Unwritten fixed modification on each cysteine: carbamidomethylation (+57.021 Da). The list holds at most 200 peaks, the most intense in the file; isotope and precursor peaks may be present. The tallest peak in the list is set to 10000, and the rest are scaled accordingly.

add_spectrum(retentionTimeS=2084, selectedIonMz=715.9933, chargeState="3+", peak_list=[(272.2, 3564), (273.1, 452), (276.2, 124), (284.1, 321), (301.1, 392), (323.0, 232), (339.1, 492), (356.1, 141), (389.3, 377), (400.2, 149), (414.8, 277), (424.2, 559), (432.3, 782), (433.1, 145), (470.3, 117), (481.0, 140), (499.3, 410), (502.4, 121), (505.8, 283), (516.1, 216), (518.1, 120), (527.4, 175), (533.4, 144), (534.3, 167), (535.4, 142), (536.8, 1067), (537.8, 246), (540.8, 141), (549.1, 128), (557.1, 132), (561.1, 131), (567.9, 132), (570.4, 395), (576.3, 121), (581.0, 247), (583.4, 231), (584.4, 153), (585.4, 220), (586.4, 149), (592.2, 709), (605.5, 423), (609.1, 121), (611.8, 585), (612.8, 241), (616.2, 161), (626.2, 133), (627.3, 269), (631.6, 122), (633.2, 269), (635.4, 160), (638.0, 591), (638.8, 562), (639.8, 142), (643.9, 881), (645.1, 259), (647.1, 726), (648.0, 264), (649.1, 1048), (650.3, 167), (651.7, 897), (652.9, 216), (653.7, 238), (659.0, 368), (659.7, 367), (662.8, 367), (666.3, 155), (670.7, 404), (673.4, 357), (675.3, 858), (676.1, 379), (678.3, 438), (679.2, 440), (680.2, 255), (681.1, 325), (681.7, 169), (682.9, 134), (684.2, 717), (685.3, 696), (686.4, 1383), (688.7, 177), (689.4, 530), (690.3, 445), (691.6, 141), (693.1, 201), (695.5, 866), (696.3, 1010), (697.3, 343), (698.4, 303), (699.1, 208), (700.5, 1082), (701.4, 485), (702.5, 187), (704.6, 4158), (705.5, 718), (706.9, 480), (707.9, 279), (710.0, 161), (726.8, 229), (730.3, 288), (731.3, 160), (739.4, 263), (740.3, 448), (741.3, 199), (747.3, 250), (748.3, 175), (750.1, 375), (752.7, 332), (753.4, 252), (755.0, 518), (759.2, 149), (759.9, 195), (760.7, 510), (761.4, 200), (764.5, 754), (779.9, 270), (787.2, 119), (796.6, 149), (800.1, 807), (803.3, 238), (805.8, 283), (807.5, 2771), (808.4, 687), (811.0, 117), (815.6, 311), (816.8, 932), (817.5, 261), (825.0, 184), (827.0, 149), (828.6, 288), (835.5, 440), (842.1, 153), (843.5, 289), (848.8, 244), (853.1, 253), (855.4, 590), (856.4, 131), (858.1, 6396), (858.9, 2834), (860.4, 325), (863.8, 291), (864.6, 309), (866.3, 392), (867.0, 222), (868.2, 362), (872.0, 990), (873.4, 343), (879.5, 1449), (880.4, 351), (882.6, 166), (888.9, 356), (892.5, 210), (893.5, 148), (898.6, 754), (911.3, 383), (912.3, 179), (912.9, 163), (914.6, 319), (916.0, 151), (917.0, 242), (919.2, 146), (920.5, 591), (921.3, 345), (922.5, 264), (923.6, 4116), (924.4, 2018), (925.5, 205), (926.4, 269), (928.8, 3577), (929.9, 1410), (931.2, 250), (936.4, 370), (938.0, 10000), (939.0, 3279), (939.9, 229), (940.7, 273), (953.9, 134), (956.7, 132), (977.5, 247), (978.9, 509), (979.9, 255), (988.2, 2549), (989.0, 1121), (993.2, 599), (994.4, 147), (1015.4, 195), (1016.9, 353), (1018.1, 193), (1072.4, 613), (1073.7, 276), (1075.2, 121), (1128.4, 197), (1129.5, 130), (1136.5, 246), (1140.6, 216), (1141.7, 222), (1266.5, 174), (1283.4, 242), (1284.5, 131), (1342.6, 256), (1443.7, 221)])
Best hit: GNEMTDVLM[Oxidation]EFPELHDPR 99%
Modifications: oxidation on M9
Calculated monoisotopic mass: 2144.9507 Da
Mass error: +3.4 ppm
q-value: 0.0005
Order taken from the database: G1-N2, D6-V7, M9-E10, P12-D16, P17-R18
Fragment annotation:
m/z 272.2: y2
m/z 301.1: b3
m/z 643.9: y10²⁺
m/z 700.5: y11²⁺
m/z 747.3: b7
m/z 807.5: y13²⁺
m/z 858.1: y14²⁺
m/z 860.4: b8
m/z 923.6: y15²⁺
m/z 928.8: b16-H2O²⁺
m/z 938.0: b16²⁺
m/z 988.2: y16²⁺
m/z 1136.5: b10
m/z 1283.4: b11
m/z 1284.5: b11+i

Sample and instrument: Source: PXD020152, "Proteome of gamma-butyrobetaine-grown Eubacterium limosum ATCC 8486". Source species: Eubacterium limosum. The sample: strain: ATCC 8486; genome: CP019962.1; material: cells; treatment: gamma-butyrobetaine as growth substrate; dose: 50 mM; medium: defined anaerobic low salt medium. The proteins had been digested by trypsin. Source instrument: Orbitrap Fusion. Low-resolution MS/MS; allow 0.5 m/z on fragment masses.